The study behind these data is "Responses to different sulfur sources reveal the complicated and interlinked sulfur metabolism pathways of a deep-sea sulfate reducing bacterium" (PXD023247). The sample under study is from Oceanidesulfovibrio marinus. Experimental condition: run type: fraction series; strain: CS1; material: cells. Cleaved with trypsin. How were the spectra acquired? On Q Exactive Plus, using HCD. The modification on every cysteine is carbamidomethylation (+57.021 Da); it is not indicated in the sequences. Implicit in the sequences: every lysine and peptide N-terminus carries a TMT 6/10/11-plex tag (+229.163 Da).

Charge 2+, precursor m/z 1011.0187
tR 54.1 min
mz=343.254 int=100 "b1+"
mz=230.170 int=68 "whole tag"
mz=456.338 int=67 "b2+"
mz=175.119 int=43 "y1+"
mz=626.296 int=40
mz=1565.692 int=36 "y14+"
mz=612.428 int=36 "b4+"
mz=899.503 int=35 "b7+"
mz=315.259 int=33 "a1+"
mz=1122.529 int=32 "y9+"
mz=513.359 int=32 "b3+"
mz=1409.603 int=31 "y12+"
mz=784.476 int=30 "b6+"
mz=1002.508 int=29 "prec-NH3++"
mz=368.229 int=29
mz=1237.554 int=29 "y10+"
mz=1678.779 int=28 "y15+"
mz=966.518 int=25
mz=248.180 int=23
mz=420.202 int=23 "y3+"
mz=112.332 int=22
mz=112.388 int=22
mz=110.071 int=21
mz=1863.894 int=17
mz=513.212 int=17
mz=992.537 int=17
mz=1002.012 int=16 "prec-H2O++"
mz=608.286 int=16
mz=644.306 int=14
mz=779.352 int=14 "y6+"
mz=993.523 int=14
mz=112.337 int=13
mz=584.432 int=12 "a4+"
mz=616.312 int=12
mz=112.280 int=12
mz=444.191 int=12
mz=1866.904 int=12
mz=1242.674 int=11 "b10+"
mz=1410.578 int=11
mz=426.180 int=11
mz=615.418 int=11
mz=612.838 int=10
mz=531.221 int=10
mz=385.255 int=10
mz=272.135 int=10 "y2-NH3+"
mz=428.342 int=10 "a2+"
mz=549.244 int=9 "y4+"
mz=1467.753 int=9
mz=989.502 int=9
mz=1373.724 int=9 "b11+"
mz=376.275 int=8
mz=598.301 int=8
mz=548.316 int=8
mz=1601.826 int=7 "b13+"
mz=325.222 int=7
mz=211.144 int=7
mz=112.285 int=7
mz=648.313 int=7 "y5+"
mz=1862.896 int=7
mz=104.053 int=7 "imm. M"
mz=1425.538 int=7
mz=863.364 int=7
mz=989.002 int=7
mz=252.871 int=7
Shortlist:
  LIGVGDDITEMVEMNR 0.99
Elemental formula: C82[13C]4H146N21[15N]O29S2
Precursor mass error: +2.8 ppm
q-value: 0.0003
Source protein: histidine kinase (E8L03_10575, A0ABX6NHY2)
Location: 500-515